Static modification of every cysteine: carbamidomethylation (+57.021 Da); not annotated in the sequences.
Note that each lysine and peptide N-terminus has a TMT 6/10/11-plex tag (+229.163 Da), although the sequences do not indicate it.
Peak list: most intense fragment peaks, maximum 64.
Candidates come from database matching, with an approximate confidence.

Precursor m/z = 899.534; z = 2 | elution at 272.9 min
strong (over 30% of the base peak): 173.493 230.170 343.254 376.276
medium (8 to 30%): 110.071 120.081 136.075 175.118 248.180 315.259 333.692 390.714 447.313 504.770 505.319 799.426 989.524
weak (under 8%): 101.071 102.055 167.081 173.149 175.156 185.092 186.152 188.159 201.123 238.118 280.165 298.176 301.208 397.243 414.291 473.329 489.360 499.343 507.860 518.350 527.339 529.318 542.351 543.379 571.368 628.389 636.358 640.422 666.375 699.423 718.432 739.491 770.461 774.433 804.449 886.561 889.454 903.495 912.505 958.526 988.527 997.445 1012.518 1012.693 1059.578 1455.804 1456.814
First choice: LPSLVFLYMEK (99%)
PTMs: only the fixed ones; Elemental formula: C81[13C]8H142N14[15N]2O20S; Calculated mass: 1797.0516 Da; Share of listed intensity explained: 52%; Species: Sus scrofa; Precursor neutral mass: 1797.053 Da; Order not shown by the fragments: P2-S3
Interpreted peaks: cleaved tag (230.170) | y(1) (376.276) | b(1) (343.254) | a(1) (315.259) | Imm-F (120.081) | Imm-Y (136.075) | y(2) (505.319) | y(4) (799.426) | y(6) (1059.578) | PSL-H2O internal (280.165) | PSL internal (298.176) | b(5) (739.491) | PSLV internal (397.243) | b(4) (640.422) | b(6) (886.561) | y(5) (912.505) | y(3) (636.358) | y(10) isotope (1456.814) | a(3) (499.343) | b(3) (527.339) | y(10) (1455.804) | Imm-E (102.055)

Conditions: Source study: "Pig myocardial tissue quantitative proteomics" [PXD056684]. Sample organism: Sus scrofa domesticus. Protein cleavage by trypsin. Fragment spectra were generated by HCD and measured on Orbitrap Fusion.